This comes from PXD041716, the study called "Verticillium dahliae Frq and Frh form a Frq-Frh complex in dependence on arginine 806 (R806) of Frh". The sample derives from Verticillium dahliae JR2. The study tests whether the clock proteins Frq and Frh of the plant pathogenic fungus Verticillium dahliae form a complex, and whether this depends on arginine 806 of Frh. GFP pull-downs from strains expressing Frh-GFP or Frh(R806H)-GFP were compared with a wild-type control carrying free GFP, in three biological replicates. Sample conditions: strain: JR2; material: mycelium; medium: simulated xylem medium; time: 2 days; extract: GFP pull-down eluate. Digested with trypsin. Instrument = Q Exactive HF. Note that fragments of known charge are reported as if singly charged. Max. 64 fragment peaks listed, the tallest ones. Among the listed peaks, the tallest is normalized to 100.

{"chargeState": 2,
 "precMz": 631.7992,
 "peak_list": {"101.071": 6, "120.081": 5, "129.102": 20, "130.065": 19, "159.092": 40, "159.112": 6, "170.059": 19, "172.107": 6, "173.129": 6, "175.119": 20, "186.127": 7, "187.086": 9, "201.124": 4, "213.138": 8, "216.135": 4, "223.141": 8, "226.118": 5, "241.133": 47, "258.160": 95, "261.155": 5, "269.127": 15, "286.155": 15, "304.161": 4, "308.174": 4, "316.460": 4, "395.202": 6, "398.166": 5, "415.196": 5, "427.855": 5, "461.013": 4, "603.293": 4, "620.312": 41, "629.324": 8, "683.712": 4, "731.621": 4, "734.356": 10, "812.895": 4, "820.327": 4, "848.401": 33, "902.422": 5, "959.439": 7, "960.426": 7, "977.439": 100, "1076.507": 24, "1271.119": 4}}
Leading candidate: WVENNPQGYR - high, 99%
Formula: C56H79N17O17
Monoisotopic mass: 1261.5840 Da
Bonds covered: 7 of 9
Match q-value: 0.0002
Source protein: UDP-glucose 4-epimerase (BJF96_g8849, A0A2J8E370)
Order not fixed by the main ion series: P6-Q7, G8-Y9
Peaks accounted for: 101.071: Imm-Q; 159.092: Imm-W; 175.119: y1; 226.118: PQ internal; 258.160: a2; 286.155: b2; 395.202: y3; 415.196: b3; 603.293: y5-NH3; 620.312: y5; 734.356: y6; 848.401: y7; 977.439: y8; 1076.507: y9